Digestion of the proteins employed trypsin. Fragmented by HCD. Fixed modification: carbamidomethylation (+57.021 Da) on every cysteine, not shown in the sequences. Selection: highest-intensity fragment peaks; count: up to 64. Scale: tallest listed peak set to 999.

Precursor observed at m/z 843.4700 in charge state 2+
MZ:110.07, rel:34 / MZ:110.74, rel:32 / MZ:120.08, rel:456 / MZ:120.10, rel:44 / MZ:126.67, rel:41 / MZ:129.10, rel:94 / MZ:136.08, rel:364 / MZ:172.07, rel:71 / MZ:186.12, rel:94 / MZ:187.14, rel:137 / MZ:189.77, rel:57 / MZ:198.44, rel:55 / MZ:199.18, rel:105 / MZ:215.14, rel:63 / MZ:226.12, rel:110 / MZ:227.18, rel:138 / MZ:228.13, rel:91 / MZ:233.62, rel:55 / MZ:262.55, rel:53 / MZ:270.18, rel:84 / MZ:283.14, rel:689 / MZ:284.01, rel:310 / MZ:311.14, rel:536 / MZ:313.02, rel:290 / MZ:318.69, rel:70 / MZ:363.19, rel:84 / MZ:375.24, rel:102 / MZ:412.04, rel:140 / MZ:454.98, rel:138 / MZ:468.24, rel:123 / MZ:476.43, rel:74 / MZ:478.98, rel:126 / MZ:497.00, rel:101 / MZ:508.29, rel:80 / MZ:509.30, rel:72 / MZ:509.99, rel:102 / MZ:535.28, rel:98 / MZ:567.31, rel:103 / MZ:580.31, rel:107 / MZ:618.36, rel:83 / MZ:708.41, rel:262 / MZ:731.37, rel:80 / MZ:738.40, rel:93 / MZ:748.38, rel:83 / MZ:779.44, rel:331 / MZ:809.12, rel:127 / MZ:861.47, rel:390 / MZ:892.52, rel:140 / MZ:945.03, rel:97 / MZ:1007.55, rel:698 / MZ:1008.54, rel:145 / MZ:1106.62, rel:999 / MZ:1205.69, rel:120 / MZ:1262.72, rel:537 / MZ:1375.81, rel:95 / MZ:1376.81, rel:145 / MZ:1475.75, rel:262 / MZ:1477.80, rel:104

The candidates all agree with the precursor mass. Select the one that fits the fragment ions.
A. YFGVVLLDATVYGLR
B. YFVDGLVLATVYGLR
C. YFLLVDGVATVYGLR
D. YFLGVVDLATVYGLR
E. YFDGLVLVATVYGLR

Choice D, YFLGVVDLATVYGLR.

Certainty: 99%
What each peak is:
120.08,imm(F)
136.08,imm(Y)
270.18,internal-LGV
283.14,a_2
311.14,b_2
508.29,y_4
580.31,b_5
708.41,y_6
779.44,y_7
892.52,y_8
1007.55,y_9
1106.62,y_10
1205.69,y_11
1262.72,y_12
1375.81,y_13
1376.81,y_13+i